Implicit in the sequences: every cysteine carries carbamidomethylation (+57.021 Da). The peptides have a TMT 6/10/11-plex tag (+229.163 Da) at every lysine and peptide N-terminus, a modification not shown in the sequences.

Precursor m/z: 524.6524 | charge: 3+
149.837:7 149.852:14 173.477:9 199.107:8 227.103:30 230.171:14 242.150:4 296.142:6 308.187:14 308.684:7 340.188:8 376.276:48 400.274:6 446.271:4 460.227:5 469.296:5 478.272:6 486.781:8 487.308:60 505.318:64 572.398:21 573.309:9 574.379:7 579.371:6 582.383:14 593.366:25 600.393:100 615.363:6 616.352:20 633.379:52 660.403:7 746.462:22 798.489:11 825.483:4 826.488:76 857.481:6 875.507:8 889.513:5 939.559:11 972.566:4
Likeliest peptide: GLSIPELQEK, 99%
Modified residues: only the fixed ones
Formula: C65[13C]8H124N14[15N]2O21
Error: +1.1 ppm
Bonds covered: 8 of 9
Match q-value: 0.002
Species: Chlamydomonas reinhardtii
Order not fixed by the main ion series: G1-L2
Peak labels:
149.837 7 none
149.852 14 none
173.477 9 none
199.107 8 int(PE-CO)
227.103 30 int(PE)
230.171 14 cleaved tag
242.150 4 int(LQ)
296.142 6 none
308.187 14 y3-H2O++
308.684 7 none
340.188 8 int(IPE)
376.276 48 y1+
400.274 6 b2+
446.271 4 none
460.227 5 none
469.296 5 b3-H2O+
478.272 6 y6-NH3++
486.781 8 y6++
487.308 60 b3+
505.318 64 y2+
572.398 21 a4+
573.309 9 none
574.379 7 none
579.371 6 none
582.383 14 b4-H2O+
593.366 25 none
600.393 100 b4+
615.363 6 y3-H2O+
616.352 20 y3-NH3+
633.379 52 y3+
660.403 7 none
746.462 22 y4+
798.489 11 a6+
825.483 4 none
826.488 76 b6+
857.481 6 none
875.507 8 y5+
889.513 5 none
939.559 11 none
972.566 4 y6+

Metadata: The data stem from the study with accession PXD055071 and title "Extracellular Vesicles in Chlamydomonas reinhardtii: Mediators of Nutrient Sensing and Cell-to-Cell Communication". The sample derives from Chlamydomonas reinhardtii. Sample conditions: material: extracellular vesicles from culture medium. Peptides were produced with trypsin as the protease. Spectra were acquired by HCD fragmentation; the instrument was Orbitrap Fusion.